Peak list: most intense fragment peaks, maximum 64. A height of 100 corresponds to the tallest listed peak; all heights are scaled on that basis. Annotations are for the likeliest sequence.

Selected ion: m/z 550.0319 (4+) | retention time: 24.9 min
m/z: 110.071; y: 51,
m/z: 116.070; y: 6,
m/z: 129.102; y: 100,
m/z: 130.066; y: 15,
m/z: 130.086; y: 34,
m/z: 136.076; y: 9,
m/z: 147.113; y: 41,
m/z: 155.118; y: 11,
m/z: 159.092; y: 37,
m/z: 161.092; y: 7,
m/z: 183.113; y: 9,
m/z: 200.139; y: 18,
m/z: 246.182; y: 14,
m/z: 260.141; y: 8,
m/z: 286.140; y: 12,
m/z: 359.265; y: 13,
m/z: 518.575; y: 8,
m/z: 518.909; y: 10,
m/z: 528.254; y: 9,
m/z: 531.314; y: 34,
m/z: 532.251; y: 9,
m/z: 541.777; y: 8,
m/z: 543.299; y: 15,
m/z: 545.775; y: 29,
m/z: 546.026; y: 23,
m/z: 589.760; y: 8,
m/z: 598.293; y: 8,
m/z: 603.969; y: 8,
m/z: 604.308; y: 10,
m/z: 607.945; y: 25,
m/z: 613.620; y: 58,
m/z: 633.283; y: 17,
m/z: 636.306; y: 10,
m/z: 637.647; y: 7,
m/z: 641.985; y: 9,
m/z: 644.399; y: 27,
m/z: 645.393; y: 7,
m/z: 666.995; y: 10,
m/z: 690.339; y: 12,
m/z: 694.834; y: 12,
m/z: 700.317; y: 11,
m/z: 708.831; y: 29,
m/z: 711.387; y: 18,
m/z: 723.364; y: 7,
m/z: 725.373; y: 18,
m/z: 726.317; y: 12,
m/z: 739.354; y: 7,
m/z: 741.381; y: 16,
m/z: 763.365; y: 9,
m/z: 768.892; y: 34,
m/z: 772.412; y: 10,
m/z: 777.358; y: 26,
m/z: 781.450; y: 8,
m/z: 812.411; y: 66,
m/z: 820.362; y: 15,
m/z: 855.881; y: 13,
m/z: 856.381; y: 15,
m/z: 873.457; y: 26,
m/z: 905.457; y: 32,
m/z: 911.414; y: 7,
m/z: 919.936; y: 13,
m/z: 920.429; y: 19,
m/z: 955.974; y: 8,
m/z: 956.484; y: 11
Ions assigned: 129.102 y_1-H2O+, 812.411 y_14++, 613.620 b_16+++, 110.071 imm H, 147.113 y_1+, 159.092 imm W, 531.314 y_5+, 768.892 y_13++, 130.086 y_1-NH3+, 905.457 y_15++, 708.831 b_12++, 644.399 y_6+, 777.358 b_13++, 200.139 b_2+, 725.373 y_12++, 246.182 y_2+, 919.936 b_16++, 359.265 y_3+, 286.140 int LGD, 690.339 y_18+++, 700.317 b_12-NH3++, 956.484 y_16++ 13C, 604.308 y_15+++ 13C, 518.909 b_13+++ 13C, 136.076 imm Y, 183.113 b_2-NH3+, 518.575 b_13+++, 955.974 y_16++, 603.969 y_15+++, 781.450 y_7+, 637.647 y_16+++, 911.414 b_16-NH3++
Possible sequences:
1. KASTWSSGERYYHLGDIVK - 99%
Chemical formula: C99H149N27O30 | Theoretical neutral mass: 2196.0964 Da | Error: +1.0 ppm

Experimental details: The sample originates from Akkermansia muciniphila ATCC BAA-835. Experimental condition: strain: MucT (ATCC BAA-835); material: cells; medium: basal medium; treatment: vehicle control; time: 21 h. Proteolysis: trypsin. The instrument in this experiment was Orbitrap Exploris 480; ions were fragmented by HCD.